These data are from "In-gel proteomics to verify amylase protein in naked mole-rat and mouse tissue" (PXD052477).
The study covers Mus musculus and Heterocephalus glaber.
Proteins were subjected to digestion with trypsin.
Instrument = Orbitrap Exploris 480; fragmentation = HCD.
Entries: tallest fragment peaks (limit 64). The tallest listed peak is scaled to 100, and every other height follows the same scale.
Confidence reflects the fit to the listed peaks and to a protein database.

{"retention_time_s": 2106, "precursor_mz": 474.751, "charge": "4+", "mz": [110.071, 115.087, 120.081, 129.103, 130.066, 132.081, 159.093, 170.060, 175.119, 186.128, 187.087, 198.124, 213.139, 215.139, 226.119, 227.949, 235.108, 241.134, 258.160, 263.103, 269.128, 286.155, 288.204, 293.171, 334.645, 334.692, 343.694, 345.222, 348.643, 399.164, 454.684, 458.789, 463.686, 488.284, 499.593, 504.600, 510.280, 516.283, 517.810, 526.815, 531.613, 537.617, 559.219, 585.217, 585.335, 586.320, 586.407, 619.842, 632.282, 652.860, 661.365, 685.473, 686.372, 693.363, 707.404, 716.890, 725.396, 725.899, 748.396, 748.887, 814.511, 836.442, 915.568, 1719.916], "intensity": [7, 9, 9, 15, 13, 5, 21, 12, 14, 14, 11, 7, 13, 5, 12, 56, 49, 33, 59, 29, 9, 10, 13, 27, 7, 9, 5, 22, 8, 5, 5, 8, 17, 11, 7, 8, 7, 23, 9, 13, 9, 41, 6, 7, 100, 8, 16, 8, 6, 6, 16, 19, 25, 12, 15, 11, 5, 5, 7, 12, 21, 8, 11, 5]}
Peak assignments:
110.07  H immonium
159.09  W immonium
175.12  y1
258.16  a2
286.16  b2
288.20  y2
345.22  y3
517.81  y9-H2O(2+)
526.82  y9(2+)
537.62  y14(3+)
559.22  int(PQM[Oxidation]AD)
586.41  y5
619.84  y11(2+)
661.37  y12-CH4SO(2+)
685.47  y6
693.36  y12(2+)
748.40  y13-H2O(2+)
748.89  y13-NH3(2+)
814.51  y7
915.57  y8
Best hit: WVPQM[Oxidation]ADHTEVLKGIR (99%)
Chemical formula: C84H134N24O24S
Theoretical neutral mass: 1894.9724 Da
Explained intensity: 34%
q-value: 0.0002
From protein: Hydroxymethylglutaryl-CoA lyase, mitochondrial (Hmgcl, G5BHY0)
Species: Heterocephalus glaber